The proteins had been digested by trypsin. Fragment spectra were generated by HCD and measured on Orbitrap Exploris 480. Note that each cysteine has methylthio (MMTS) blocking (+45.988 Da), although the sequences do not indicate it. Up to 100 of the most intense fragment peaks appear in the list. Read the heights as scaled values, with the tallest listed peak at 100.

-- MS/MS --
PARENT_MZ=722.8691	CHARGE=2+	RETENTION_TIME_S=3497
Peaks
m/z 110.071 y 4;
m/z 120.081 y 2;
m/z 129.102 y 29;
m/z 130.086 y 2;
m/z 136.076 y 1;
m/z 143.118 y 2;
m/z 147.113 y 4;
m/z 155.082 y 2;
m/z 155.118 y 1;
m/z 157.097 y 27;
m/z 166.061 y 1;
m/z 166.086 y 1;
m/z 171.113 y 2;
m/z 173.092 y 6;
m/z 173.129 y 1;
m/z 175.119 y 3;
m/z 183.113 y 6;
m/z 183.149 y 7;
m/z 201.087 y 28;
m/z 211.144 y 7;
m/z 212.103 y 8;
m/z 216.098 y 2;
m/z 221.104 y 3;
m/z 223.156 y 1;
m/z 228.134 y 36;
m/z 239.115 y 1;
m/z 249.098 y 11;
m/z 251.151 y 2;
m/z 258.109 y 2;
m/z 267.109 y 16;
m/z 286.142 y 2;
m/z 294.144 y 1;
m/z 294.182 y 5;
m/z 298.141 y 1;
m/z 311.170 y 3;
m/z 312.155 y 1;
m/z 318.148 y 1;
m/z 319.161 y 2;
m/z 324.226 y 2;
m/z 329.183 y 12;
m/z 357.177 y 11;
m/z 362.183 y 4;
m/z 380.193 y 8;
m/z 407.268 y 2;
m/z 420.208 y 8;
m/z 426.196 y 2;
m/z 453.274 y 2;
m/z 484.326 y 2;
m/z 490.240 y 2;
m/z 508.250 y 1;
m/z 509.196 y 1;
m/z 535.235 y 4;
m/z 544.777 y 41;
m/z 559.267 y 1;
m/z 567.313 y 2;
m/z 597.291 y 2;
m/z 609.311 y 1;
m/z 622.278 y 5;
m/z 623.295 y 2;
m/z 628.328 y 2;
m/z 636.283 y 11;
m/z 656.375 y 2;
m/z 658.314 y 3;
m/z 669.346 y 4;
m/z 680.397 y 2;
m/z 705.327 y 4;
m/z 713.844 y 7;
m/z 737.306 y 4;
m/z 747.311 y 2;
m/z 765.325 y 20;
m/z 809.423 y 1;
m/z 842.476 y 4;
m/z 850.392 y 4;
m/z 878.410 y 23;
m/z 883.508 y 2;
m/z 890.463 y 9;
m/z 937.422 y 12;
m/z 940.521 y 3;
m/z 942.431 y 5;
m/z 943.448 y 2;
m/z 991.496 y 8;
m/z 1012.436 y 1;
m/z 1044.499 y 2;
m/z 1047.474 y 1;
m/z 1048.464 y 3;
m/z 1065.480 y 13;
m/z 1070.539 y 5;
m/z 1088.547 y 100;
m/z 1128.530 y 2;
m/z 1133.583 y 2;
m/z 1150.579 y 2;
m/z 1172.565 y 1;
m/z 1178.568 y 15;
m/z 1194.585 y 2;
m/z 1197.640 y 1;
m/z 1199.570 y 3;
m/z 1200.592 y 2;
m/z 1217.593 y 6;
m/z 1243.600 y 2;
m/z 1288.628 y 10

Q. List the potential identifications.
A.
- GVAEPLLETDTGDK (90%)

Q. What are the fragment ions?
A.
ion	m/z
y1	147.113
y3	319.161
y4	420.208
y5	535.235
y6	636.283
y7	765.325
y8	878.410
y9	991.496
y10	1088.547
y10++	544.777
y11	1217.593
y12	1288.628
b2	157.097
b3	228.134
b4	357.177
b6	567.313
b7	680.397
y1-NH3	130.086
y7-H2O	747.311
y10-H2O	1070.539
y11-H2O	1199.570
a2	129.102
a4	329.183
VA-CO internal	143.118
VA internal	171.113
AE-CO internal	173.092
PL-CO internal	183.149
AE internal	201.087
PL internal	211.144
AEP internal	298.141
PLL internal	324.226
EPLL internal	453.274
PLLETD internal	669.346
Probably mixed in: EHLQSLDINCAR, 2+, precursor 722.84. Ions: y1 175.119, b2 267.109, b3 380.193, b4 508.250, y4 509.196, y5 622.278, y6 737.306, y7 850.392, y8 937.422, y9 1065.480, y10 1178.568